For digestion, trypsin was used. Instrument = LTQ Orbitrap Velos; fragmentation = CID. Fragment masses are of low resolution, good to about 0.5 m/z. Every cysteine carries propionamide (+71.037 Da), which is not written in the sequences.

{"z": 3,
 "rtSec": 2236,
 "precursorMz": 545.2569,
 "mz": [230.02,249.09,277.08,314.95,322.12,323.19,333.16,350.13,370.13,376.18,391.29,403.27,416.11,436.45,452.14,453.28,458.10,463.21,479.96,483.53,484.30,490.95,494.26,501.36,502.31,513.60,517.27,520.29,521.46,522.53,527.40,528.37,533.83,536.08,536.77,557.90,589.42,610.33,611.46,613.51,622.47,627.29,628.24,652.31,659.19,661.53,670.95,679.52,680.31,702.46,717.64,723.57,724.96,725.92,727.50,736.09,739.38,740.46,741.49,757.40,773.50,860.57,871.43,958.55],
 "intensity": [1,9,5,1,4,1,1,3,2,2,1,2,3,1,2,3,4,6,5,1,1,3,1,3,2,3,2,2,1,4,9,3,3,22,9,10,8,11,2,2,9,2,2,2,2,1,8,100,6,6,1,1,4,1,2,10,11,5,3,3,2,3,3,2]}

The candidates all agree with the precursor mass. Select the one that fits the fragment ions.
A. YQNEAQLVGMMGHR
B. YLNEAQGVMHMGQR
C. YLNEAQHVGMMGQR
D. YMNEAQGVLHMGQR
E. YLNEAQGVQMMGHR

Choose B, YLNEAQGVMHMGQR.

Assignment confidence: 0.99
Assigned peaks:
ion	m/z
a2	249.09
b2	277.08
y9^2	522.53
y10^2	557.90
y5-H2O	610.33
y5-H2O M+1	611.46
y11^2	622.47
y12^2	679.52
y13^2	736.09